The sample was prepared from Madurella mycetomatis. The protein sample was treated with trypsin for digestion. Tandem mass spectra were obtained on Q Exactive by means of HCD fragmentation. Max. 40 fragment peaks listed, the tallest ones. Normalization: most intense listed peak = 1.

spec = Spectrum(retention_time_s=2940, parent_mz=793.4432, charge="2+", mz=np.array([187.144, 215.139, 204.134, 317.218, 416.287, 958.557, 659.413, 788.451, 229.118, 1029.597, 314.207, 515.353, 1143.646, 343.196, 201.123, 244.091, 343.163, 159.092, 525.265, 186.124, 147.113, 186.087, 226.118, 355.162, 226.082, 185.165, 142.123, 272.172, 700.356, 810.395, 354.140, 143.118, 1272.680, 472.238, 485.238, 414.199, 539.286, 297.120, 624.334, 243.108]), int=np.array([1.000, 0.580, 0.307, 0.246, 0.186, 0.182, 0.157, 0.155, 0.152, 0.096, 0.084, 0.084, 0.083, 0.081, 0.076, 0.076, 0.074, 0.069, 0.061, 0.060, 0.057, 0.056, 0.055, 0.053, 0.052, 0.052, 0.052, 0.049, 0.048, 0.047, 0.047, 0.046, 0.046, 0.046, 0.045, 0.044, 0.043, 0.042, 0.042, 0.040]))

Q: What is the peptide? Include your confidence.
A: TIVENAGLEGSVVIGK
Match probability: 0.99

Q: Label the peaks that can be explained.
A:
y1 147.113
y2 204.134
y3 317.218
y4 416.287
y5 515.353
y7 659.413
y8 788.451
y10 958.557
y11 1029.597
y12 1143.646
y13 1272.680
b2 215.139
b3 314.207
y2-H2O 186.124
b5-H2O 539.286
a2 187.144
int. NA 186.087
int. VE-CO 201.123
int. EN-H2O 226.082
int. VE 229.118
int. NAG 243.108
int. EN 244.091
int. VEN 343.163
int. GSVV 343.196
int. VENA 414.199

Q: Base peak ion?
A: The identity of the m/z 187.144 peak is a2: the first 2 residues (TI), charge 1+, minus CO.